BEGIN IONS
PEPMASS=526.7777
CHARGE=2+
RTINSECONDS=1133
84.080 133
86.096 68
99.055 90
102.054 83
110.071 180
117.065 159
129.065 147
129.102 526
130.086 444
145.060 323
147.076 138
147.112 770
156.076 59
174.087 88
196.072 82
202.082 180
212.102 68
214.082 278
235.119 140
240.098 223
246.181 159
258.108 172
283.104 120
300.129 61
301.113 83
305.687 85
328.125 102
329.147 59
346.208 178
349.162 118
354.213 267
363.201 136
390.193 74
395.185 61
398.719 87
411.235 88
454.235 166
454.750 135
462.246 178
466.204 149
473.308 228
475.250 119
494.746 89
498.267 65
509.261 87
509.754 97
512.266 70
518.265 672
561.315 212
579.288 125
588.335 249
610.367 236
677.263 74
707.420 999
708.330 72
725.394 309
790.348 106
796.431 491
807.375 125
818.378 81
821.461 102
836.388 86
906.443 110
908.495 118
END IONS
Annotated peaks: 84.080 K-17 immonium, 86.096 L/I immonium, 110.071 H immonium, 117.065 a2, 129.102 y1-18, 130.086 y1-17, 145.060 b2, 147.112 y1, 174.087 int(SN-28), 202.082 int(SN), 212.102 int(NP), 214.082 b3-18, 235.119 int(PH), 246.181 y2, 305.687 y5^2+, 328.125 b4-18, 349.162 int(NPH), 354.213 y6^2+, 395.185 b8-18^2+, 411.235 y7^2+, 454.750 y8^2+, 462.246 int(PHNL), 473.308 y4, 498.267 y9^2+, 518.265 p-17^2+, 561.315 int(PHNLV), 610.367 y5, 677.263 b7-17, 707.420 y6, 790.348 b8-17, 807.375 b8, 821.461 y7, 906.443 b9, 908.495 y8
Best hit: GSSNPHNLVK
How sure: high, 99%
Calculated mass: 1051.5411 Da
Error: -0.2 ppm
Bond coverage: 8 of 9
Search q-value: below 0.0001
Protein: Small ribosomal subunit protein uS5 (rpsE, A0A1P8JJQ5)
Measured neutral mass: 1051.541 Da
Residues the ladder does not order: N7-L8

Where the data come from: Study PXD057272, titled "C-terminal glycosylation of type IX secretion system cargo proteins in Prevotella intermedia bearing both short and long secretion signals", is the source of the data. Derived from Prevotella intermedia ATCC 25611 = DSM 20706. The sample: strain: ATCC 25611; medium: brain-heart infusion and tryptic soy broth with hemin, vitamin K and cysteine; time: 24 h growth. Digestion of the proteins employed trypsin. Data were collected on Orbitrap Fusion Lumos.